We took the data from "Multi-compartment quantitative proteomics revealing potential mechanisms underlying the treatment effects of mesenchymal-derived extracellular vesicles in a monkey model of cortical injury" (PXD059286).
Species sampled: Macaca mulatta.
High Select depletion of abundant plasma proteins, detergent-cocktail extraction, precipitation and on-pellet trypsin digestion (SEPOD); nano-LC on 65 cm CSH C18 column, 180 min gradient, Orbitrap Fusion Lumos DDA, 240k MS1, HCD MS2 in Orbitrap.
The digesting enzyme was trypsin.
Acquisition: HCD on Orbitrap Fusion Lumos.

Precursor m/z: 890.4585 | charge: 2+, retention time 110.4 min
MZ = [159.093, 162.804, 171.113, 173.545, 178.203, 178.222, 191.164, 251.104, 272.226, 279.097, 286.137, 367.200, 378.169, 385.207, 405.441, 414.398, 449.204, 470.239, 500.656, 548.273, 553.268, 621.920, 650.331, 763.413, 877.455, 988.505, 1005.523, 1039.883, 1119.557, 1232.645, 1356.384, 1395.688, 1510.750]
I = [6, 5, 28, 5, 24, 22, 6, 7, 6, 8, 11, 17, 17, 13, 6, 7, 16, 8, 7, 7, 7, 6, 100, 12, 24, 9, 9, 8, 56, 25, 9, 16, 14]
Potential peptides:
1) VAVDYINQNLPWGYK [99%]
Molecular formula: C84H122N20O23
Precursor error: +1.8 ppm
Backbone bonds with an ion: 11 of 14
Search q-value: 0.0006
Specificity: one end was not made by the enzyme
Peak annotations: W immonium 159.093, b2 171.113, internal DY-CO 251.104, internal DY 279.097, y3 367.200, internal VDY 378.169, b4 385.207, internal AVDY 449.204, b5 548.273, y4 553.268, y5 650.331, y6 763.413, y7 877.455, y8-NH3 988.505, y8 1005.523, y9 1119.557, y10 1232.645, y11 1395.688, y12 1510.750